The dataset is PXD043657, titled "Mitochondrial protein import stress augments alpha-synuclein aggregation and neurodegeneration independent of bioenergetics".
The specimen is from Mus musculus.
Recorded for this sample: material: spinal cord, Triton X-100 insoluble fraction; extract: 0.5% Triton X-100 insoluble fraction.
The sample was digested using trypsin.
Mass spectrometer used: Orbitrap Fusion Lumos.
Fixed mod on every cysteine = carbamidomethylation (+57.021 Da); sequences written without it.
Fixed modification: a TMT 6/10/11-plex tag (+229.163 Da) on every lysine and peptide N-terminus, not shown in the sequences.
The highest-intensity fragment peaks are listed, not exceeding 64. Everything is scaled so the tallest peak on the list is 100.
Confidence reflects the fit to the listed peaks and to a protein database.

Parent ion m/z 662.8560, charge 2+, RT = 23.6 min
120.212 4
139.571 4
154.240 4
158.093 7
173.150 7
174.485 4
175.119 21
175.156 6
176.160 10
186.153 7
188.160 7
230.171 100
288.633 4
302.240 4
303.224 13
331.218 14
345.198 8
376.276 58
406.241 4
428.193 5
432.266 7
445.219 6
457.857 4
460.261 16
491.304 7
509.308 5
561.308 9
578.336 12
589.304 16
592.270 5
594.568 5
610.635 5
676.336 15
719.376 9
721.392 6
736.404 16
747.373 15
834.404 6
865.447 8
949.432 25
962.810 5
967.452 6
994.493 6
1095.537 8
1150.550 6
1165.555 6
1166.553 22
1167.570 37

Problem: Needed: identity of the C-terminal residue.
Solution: Lysine (K).

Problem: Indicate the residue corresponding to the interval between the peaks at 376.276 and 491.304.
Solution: Gap: 115.028 | Match: aspartate (D) | Residue mass: 115.027

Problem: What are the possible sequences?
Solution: TEESASDK
Confidence: 99%

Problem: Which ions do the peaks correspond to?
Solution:
230.17 whole tag
303.22 a1
331.22 b1
376.28 y1
432.27 a2
460.26 b2
491.30 y2
561.31 a3
578.34 y3
589.30 b3
676.34 b4
719.38 y5-17
736.40 y5
747.37 b5
834.40 b6
865.45 y6
949.43 b7
994.49 y7

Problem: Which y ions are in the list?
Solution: y1, y2, y3, y5, y6 and y7.

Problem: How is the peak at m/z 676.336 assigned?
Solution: The m/z 676.336 peak is b4, meaning the first 4 residues (TEES), charge 1+.